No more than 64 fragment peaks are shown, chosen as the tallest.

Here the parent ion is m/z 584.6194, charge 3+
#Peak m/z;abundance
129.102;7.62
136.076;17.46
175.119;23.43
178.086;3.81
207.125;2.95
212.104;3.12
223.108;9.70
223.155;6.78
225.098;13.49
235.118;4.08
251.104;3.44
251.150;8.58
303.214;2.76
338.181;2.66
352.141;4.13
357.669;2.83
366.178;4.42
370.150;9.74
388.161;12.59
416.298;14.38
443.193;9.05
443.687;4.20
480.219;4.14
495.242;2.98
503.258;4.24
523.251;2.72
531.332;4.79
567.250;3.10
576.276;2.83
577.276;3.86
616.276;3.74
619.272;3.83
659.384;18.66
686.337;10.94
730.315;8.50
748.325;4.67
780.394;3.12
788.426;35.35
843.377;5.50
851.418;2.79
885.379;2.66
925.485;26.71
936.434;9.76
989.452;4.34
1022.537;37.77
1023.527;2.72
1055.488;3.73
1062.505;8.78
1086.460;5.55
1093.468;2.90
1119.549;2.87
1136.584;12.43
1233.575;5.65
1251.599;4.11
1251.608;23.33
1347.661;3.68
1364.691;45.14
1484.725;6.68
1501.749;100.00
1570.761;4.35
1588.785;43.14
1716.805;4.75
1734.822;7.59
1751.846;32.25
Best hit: YSHLDNPHEQDIKR - very high
Modified residues: none
Monoisotopic mass: 1750.8387 Da
Precursor error: -1.3 ppm
Share of listed intensity explained: 80%
Peptide ends: one end was not made by the enzyme
Order not shown by the fragments: Q10-D11
Annotation: {"136.076": "Y immonium", "175.119": "y1", "207.125": "int PH-CO", "212.104": "int NP", "223.108": "a2", "223.155": "int HL-CO", "225.098": "int SH", "235.118": "int PH", "251.104": "b2", "251.150": "int HL", "303.214": "y2", "338.181": "int SHL", "366.178": "int HLD", "370.150": "b3-H2O", "388.161": "b3", "416.298": "y3", "480.219": "int HLDN", "503.258": "y8-NH3 2+", "616.276": "b5", "659.384": "y5", "730.315": "b6", "788.426": "y6", "925.485": "y7", "1022.537": "y8", "1093.468": "b9", "1119.549": "y9-NH3", "1136.584": "y9", "1251.608": "y10", "1347.661": "y11-NH3", "1364.691": "y11", "1484.725": "y12-NH3", "1501.749": "y12", "1570.761": "y13-H2O", "1588.785": "y13", "1751.846": "p"}

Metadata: Taxonomy: Verticillium dahliae JR2. Conditions of this sample: strain: JR2; material: mycelium; medium: simulated xylem medium; time: 2 days; extract: GFP pull-down eluate. Protease used: trypsin. Measured on Q Exactive HF. Fragment peaks have been charge-reduced to 1+ wherever their charge could be determined.